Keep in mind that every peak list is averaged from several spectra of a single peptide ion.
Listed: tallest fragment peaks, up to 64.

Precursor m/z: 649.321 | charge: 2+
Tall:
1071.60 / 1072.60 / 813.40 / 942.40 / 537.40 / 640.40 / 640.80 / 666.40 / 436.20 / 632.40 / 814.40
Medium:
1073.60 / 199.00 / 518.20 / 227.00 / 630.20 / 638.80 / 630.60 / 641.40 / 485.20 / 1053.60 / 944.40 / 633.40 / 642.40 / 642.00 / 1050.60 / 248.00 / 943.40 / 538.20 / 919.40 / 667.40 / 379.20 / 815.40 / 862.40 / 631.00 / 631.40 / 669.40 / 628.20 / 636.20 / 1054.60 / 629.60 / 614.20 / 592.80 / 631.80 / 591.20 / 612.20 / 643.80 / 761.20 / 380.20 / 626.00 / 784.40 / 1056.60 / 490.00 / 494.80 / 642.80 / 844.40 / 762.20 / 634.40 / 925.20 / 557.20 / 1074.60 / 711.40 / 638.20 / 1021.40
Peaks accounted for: 227.00 -> b2 | 248.00 -> y2 | 379.20 -> y3 | 436.20 -> y4 | 485.20 -> b4 | 537.40 -> y5 | 592.80 -> y10++ | 614.20 -> b5-H2O | 632.40 -> b5 | 633.40 -> b5 M+1 | 640.40 -> p-H2O++ | 666.40 -> y6 | 667.40 -> y6 M+1 | 761.20 -> b6 | 813.40 -> y7 | 814.40 -> y7 M+1 | 844.40 -> b7-H2O | 862.40 -> b7 | 919.40 -> b8 | 942.40 -> y8 | 943.40 -> y8 M+1 | 1050.60 -> b9 | 1071.60 -> y9 | 1072.60 -> y9 M+1
Best match: ILEEFETGMTK
Probability correct: 0.99
Modifications: none
Calculated monoisotopic mass: 1296.6272 Da
Share of listed intensity explained: 58%
Bond coverage: 9 of 10
Order taken from the database: T10-K11

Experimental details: Taxonomy: Danio rerio. Which fragmentation method? CID. Fragments were measured at unit resolution, so match them within 0.5 m/z.